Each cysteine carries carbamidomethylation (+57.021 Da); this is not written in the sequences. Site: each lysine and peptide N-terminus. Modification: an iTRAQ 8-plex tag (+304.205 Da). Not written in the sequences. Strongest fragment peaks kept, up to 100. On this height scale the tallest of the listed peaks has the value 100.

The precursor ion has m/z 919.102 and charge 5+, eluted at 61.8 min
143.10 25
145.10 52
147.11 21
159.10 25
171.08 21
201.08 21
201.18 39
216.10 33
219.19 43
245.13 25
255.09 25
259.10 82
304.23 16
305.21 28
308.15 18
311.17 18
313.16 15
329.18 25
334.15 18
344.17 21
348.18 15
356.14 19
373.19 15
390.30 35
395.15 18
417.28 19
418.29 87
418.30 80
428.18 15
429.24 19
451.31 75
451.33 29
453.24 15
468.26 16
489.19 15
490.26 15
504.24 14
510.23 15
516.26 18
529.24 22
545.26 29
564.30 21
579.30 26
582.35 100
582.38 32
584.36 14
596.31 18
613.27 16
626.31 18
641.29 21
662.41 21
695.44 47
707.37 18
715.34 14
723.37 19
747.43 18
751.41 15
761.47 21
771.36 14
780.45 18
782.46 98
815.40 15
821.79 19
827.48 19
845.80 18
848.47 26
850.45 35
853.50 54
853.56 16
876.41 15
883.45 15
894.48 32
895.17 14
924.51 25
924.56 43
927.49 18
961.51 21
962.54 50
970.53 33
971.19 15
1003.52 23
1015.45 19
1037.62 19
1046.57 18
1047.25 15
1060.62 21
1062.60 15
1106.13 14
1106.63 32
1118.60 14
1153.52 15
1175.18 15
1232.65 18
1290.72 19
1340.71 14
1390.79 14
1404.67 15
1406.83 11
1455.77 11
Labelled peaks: 451.31: y(1) | 582.35: y(2) | 695.44: y(3) | 782.46: y(4) | 853.50: y(5) | 924.56: y(6) | 1037.62: y(7) | 747.43: y(12)^2 | 418.30: b(1) | 662.41: b(3) | 761.47: b(4) | 1062.60: b(7) | 1106.63: b(15)^2 | 1232.65: b(17)^2 | 845.80: b(18)^3 | 1455.77: b(21)^2 | 970.53: b(12)-NH3^2 | 390.30: a(1) | 216.10: int(SGA) | 780.45: int(KFEA)
Proposed peptide: LPFVTAEN[Deamidated]KFEALAAHDAFVETSGALNTIAASLMK (confidence 0.65); alternatively LPFVTAENKFEALAAHDAFVETSGALNTIAASLMK selected as M+1 (confidence 0.10)
Deamidation and a 13C precursor both add about 1 Da.

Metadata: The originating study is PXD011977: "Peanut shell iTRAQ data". Sample source (organism): Arachis hypogaea. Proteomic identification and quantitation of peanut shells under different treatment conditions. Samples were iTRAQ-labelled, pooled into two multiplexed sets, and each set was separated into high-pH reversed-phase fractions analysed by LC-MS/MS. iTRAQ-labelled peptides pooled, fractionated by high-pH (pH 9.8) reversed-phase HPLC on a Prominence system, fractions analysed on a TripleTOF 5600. Sample details: run type: fraction series; material: shell; extract: high-pH reversed-phase peptide fraction; itraq channels: mixed treatment conditions. For digestion, trypsin was used. These spectra were measured on TripleTOF 5600.